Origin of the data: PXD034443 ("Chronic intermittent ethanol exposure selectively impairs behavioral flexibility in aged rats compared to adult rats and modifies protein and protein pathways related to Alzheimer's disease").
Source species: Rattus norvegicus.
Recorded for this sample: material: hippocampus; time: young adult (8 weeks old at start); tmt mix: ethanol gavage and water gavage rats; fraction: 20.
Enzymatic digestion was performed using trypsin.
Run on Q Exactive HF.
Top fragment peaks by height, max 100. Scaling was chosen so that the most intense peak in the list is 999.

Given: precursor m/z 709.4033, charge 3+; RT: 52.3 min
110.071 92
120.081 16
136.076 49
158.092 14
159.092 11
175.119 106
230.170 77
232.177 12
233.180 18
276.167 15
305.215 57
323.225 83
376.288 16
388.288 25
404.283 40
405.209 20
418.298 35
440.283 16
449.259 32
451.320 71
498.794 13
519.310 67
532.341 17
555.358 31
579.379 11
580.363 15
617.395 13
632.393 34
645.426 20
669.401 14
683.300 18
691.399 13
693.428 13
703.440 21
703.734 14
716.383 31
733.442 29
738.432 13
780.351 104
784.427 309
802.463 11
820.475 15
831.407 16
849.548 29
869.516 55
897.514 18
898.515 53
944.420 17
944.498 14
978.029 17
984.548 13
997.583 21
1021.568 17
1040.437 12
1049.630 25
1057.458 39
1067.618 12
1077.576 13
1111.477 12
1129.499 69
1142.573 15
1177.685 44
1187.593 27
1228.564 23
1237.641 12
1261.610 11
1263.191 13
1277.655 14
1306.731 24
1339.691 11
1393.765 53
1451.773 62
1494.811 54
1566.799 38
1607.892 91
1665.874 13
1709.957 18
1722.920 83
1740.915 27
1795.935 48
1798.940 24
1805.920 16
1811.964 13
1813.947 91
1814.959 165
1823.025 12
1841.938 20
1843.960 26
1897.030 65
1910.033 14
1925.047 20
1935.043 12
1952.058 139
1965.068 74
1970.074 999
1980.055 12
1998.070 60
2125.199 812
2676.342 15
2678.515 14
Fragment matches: 175.119 = y1 +R | 849.548 = y4 +K(tmtpro)LE | 1049.630 = y6 +AE | 1177.685 = y7 +Q | 1306.731 = y8 +E | 1393.765 = y9 +S | 1494.811 = y10 +T | 1607.892 = y11 +L | 1722.920 = y12 +D | 404.283 = b1 +(tmtpro)-V | 519.310 = b2 +D | 632.393 = b3 +L | 733.442 = b4 +T | 820.475 = b5 +S | 1077.576 = b7 +EQ | 1277.655 = b9 +AE | 1709.957 = b10 +K(tmtpro) | 158.092 = y1-NH3 | 802.463 = b5-H2O | 1935.043 = b12-NH3 | 376.288 = a1 | 703.734 = prec-NH3+++ | 305.215 = tag ion
Best hit: (tmtpro)-VDLTSEQAEK(tmtpro)LER - 0.99
Mods: a TMTpro tag on the N-terminus and a TMTpro tag on K10 | Chemical formula: C79[13C]14H158N20[15N]4O31 | Calculated mass: 2125.1876 Da | Precursor error: +0.2 ppm | Matched intensity: 16% | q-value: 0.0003 | Neutral mass: 2125.188 Da | Order not fixed by the main ion series: A8-E9, L11-E12